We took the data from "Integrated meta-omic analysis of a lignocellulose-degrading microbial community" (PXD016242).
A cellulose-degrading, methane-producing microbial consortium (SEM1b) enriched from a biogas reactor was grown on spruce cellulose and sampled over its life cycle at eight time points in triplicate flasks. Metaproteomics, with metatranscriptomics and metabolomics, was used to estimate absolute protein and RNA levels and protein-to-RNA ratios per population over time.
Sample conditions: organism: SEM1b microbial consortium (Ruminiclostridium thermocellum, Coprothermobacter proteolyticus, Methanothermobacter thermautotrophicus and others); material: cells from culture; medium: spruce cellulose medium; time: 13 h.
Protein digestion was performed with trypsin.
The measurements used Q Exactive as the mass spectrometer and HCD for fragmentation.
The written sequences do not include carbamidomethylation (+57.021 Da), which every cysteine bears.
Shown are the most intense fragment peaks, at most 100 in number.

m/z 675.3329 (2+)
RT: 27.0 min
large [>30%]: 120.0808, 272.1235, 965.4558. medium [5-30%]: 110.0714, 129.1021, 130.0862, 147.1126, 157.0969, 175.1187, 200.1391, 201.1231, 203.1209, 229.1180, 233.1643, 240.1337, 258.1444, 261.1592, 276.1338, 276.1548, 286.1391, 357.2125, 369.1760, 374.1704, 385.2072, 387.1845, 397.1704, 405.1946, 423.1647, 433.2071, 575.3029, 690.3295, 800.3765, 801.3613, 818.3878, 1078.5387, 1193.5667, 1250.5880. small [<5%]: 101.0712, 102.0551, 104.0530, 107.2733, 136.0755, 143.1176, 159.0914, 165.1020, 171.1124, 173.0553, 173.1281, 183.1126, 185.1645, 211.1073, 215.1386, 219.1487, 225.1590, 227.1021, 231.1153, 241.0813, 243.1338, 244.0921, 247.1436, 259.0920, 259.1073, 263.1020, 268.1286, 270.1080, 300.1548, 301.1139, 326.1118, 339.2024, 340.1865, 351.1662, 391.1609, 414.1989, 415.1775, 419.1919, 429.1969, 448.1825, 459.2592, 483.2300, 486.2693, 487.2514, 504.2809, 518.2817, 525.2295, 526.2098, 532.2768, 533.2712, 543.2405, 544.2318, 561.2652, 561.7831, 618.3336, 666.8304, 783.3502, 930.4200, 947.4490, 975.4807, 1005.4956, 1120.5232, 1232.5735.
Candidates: {"VGDLFQDGLEEK": "confident, 99%"}
PTMs: none; Elemental formula: C59H92N14O22; Calculated monoisotopic mass: 1348.6511 Da; Error: +0.1 ppm; Explained intensity: 79%; Bonds covered: 11 of 11; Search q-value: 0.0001; Protein's organism: Coprothermobacter proteolyticus; Neutral mass: 1348.651 Da; Residues whose order the peaks leave open: none
Fragment ions: 101.0712 is immonium Q | 102.0551 is immonium E | 120.0808 is immonium F | 129.1021 is a2 | 130.0862 is y1-NH3 | 143.1176 is GL-CO internal | 147.1126 is y1 | 157.0969 is b2 | 171.1124 is GL internal | 173.0553 is GD internal | 201.1231 is DL-CO internal | 215.1386 is LE-CO internal | 229.1180 is DL internal | 233.1643 is LF-CO internal | 241.0813 is EE-H2O internal | 243.1338 is LE internal | 244.0921 is QD internal | 258.1444 is y2-H2O | 259.0920 is EE internal | 261.1592 is LF internal | 272.1235 is b3 | 276.1338 is FQ internal | 276.1548 is y2 | 286.1391 is GDL internal | 300.1548 is GLE internal | 301.1139 is QDG internal | 357.2125 is a4 | 385.2072 is b4 | 387.1845 is y3-H2O | 391.1609 is FQD internal | 405.1946 is y3 | 414.1989 is QDGL internal | 429.1969 is GLEE internal | 433.2071 is GDLF internal | 448.1825 is FQDG internal | 483.2300 is y8++ | 504.2809 is a5 | 518.2817 is y4 | 532.2768 is b5 | 575.3029 is y5 | 690.3295 is y6 | 800.3765 is y7-H2O | 801.3613 is y7-NH3 | 818.3878 is y7 | 947.4490 is y8-H2O | 965.4558 is y8 | 1078.5387 is y9 | 1193.5667 is y10 | 1232.5735 is y11-H2O | 1250.5880 is y11